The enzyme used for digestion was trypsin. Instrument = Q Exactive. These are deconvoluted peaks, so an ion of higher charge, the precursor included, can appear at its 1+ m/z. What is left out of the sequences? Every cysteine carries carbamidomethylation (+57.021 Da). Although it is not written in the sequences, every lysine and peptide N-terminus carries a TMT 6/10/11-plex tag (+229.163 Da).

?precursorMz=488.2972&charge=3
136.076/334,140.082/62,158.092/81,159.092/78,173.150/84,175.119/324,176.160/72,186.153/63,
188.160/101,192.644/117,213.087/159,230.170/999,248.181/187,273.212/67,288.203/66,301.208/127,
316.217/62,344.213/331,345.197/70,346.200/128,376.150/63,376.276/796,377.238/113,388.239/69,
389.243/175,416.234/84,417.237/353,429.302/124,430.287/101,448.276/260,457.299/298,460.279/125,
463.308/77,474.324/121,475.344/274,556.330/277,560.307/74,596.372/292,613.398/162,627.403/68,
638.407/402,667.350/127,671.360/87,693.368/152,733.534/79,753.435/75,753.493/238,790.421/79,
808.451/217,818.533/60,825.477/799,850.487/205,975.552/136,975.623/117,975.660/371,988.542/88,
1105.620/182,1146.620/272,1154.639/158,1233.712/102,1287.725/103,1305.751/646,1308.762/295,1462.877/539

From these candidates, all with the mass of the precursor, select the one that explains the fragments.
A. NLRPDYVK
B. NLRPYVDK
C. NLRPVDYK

Candidate A. The b and y ion matches total 10 for A, 6 for B and 6 for C.

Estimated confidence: 99%
Peak labels: 376.276 (y1), 475.344 (y2), 638.407 (y3), 753.435 (y4), 850.487 (y5), 344.213 (b1), 457.299 (b2), 613.398 (b3), 825.477 (b5), 988.542 (b6), 417.237 (y5-NH3++), 596.372 (b3-NH3), 808.451 (b5-NH3), 316.217 (a1), 429.302 (a2), 1462.877 (prec), 376.150 (PDY internal), 136.076 (Imm-Y), 230.170 (whole tag)